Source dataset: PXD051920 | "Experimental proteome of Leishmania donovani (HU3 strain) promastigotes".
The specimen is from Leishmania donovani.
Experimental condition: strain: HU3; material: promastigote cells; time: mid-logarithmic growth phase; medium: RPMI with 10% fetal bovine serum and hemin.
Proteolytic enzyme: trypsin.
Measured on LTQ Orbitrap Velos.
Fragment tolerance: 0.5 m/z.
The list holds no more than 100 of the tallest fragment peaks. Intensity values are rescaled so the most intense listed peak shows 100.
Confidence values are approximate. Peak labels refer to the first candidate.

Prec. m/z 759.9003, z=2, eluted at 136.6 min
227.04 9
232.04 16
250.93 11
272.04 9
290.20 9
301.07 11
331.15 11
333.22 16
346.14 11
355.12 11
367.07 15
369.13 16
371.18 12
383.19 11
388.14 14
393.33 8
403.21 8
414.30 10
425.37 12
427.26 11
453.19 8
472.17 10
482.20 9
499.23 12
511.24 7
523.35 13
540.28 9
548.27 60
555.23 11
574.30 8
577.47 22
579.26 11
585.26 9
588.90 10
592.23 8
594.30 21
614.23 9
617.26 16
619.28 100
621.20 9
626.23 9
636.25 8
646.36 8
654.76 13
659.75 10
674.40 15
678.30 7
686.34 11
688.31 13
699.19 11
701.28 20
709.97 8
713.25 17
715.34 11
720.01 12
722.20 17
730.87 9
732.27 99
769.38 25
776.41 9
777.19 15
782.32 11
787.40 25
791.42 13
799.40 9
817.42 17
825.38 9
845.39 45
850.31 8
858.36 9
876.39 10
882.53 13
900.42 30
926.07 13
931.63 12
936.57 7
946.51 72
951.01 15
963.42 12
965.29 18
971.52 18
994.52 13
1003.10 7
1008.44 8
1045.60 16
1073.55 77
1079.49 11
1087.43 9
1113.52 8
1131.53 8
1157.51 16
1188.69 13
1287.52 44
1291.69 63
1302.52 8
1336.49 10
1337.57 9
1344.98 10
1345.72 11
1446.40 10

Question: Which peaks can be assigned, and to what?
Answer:
232.04	y2
331.15	y3
371.18	y4-NH3
388.14	y4
523.35	y10 2+
548.27	y5
555.23	b5-H2O
619.28	y6
646.36	a6
674.40	b6
715.34	y7-NH3 or y13-H2O 2+
732.27	y7
769.38	b7-H2O
787.40	b7
845.39	y8
882.53	b8-H2O
900.42	b8
946.51	y9
971.52	b9
1045.60	y10
1113.52	b10-H2O
1131.53	b10
1287.52	b12

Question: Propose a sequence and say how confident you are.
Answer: AIEC[+57.0215]VTLLAC[+57.0215]GVGR (99%)

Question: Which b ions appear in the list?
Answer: b6, b7, b8, b9, b10 and b12.

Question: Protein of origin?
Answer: Hypothetical_protein_conserved (LDBPK_322280, A0A3Q8ID72), residues 563 to 576 (other genes whose proteins hold it: 2).